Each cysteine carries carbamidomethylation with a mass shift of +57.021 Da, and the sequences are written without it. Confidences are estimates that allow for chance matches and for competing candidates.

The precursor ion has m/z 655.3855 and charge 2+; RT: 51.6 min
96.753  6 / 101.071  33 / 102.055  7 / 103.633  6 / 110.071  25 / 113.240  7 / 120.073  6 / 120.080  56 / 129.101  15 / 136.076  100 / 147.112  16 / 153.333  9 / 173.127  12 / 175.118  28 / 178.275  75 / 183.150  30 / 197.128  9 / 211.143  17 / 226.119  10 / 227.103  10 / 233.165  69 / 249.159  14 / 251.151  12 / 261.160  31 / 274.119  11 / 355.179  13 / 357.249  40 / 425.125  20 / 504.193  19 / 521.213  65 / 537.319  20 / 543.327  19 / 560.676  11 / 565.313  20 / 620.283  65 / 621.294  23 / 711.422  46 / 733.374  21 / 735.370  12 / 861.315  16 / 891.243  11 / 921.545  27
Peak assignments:
- 101.071: imm. Q
- 120.080: imm. F
- 129.101: y1-H2O
- 147.112: y1
- 233.165: a2
- 261.160: b2
- 355.179: int. PAW
- 357.249: y3
- 543.327: y4
- 565.313: int. PLPAW
- 711.422: y6
- 921.545: y8
Shortlist:
* FLQPLPAWPIK 0.99
Modified residues: none
Molecular formula: C67H100N14O13
Mass error: -2.3 ppm
Matched intensity: 36%
Bonds covered: 6 of 10
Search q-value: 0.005
Taxon: Homo sapiens
Precursor neutral mass: 1308.756 Da
Cleavage: one end was not made by the enzyme

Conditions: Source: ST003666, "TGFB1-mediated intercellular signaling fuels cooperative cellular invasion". The sample was obtained from Homo sapiens. Sample conditions: material: conditioned medium; strain: follower subpopulation. The proteins were cleaved with trypsin. The peptide ions were fragmented by HCD; the mass spectrometer was Thermo Orbitrap Fusion Lumos Tribrid.